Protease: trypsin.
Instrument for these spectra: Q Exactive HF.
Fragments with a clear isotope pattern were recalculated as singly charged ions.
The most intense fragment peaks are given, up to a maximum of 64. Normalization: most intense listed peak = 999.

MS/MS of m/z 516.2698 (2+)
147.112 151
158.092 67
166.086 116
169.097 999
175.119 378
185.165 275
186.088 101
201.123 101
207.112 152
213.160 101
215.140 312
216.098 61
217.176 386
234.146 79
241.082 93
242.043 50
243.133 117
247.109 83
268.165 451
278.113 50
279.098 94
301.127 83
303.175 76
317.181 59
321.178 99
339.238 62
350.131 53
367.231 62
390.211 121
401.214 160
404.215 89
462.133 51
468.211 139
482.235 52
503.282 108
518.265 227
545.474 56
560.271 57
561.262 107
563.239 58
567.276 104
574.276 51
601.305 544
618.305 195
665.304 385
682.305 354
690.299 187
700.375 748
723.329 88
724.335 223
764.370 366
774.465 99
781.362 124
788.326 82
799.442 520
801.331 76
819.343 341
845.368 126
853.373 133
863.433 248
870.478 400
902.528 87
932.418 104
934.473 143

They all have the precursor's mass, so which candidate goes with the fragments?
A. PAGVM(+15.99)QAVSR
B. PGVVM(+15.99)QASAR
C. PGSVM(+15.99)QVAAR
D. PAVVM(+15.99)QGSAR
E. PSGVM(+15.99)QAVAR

PAVVM(+15.99)QGSAR, option D.

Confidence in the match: 99%
Explained peaks:
* 158.09 = y1-NH3
* 169.10 = b2
* 175.12 = y1
* 216.10 = internal GSA
* 268.17 = b3
* 339.24 = a4
* 367.23 = b4
* 390.21 = y4
* 518.27 = y5
* 601.31 = y6-CH4SO
* 665.30 = y6
* 700.38 = y7-CH4SO
* 764.37 = y7
* 799.44 = y8-CH4SO
* 863.43 = y8
* 870.48 = y9-CH4SO
* 934.47 = y9